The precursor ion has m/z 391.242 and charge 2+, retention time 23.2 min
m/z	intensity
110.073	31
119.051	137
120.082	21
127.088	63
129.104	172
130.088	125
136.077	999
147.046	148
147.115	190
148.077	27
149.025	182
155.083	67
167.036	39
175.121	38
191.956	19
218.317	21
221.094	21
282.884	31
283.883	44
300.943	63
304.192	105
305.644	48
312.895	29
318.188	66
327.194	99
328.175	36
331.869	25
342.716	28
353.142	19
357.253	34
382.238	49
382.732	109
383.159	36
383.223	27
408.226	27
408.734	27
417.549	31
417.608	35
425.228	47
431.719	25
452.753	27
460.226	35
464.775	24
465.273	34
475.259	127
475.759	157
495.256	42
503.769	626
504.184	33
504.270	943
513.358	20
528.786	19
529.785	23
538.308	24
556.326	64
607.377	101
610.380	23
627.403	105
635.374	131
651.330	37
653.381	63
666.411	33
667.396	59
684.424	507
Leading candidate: PGNRPLK
Certainty: very high, 98%
Competing matches: none found
Explained intensity: 44% | Bonds covered: 5 of 6 | Order taken from the database: P5-L6
Assigned peaks: 504.270 b5-H2O; 684.424 y6; 147.115 y1; 129.104 y1-H2O; 635.374 b6; 130.088 y1-NH3; 382.732 p-NH3++; 627.403 y5; 607.377 a6; 155.083 b2; 318.188 b6++; 127.088 a2; 667.396 y6-NH3; 382.238 p-H2O++; 425.228 b4; 328.175 internal GNR; 357.253 y3; 342.716 y6++; 610.380 y5-NH3; 513.358 y4

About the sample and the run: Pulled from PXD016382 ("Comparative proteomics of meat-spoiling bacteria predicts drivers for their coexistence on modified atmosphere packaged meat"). The protease used was trypsin. Instrument: Q Exactive HF-X, HCD.